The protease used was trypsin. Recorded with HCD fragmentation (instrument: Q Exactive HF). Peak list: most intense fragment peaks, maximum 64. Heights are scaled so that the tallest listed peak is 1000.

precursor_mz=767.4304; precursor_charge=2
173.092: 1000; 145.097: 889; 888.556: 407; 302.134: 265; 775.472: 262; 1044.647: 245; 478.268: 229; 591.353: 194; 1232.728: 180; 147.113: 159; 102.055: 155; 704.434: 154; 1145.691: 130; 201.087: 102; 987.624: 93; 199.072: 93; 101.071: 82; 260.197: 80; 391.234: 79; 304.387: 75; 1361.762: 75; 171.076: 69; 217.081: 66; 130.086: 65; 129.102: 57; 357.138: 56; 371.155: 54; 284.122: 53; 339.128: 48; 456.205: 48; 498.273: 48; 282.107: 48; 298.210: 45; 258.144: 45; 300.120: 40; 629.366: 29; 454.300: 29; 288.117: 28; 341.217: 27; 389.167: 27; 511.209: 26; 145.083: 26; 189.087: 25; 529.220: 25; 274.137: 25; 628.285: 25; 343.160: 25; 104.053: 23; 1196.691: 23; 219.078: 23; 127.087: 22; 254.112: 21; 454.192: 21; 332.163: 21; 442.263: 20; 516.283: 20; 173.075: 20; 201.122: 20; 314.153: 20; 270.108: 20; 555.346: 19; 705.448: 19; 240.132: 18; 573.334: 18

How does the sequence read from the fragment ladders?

The precursor m/z of 767.4304 at charge 2+ translates to a neutral mass of 1532.846 Da.

The y ions, taken from the C-terminus, build up from water plus a proton (19.018):
y1 147.113: +128.095 = K
y2 260.197: +113.084 = L/I
y3 391.234: +131.037 = M
y4 478.268: +87.034 = S
y5 591.353: +113.085 = L/I
y6 704.434: +113.081 = L/I
y7 775.472: +71.038 = A
y8 888.556: +113.084 = L/I
y9 987.624: +99.068 = V
y10 1044.647: +57.023 = G
y11 1145.691: +101.044 = T
y12 1232.728: +87.037 = S
y13 1361.762: +129.034 = E
From: last y ion; to: whole peptide (MH+); difference: 172.09 = tentatively A + T, order unknown

b ions, from the N-terminus, starting at a proton (1.007):
b2 173.092: +172.085 = tentatively A + T, order unknown
b3 302.134: +129.042 = E
b4 389.167: +87.033 = S

What the steps support is <172.085>ESTGVLALLSMLK; they leave the rest open. Mass does not tell L from I, so L stands for either.

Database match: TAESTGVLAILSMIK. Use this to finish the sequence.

Gap 172.085 -> TA (172.085)
Calculated mass 1532.848 Da; observed 1532.846 Da.

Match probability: 99%
Marked peaks:
102.055,imm(E)
104.053,imm(M)
129.102,y1-H2O
130.086,y1-NH3
145.097,a2
147.113,y1
171.076,int. ST-H2O
173.092,b2
189.087,int. ST
199.072,int. ES-H2O
201.087,int. AE
201.122,int. LS
217.081,int. ES
219.078,int. SM
240.132,int. TGV-H2O
258.144,int. TGV
260.197,y2
270.108,int. AES-H2O
274.137,a3
284.122,b3-H2O
288.117,int. AES
298.210,int. LAI
302.134,b3
314.153,int. LSM-H2O
332.163,int. LSM
341.217,int. GVLA
371.155,b4-H2O
389.167,b4
391.234,y3
478.268,y4
529.220,b6-H2O
573.334,y5-H2O
591.353,y5
628.285,b7-H2O
704.434,y6
775.472,y7
888.556,y8
987.624,y9
1044.647,y10
1145.691,y11
1232.728,y12
1361.762,y13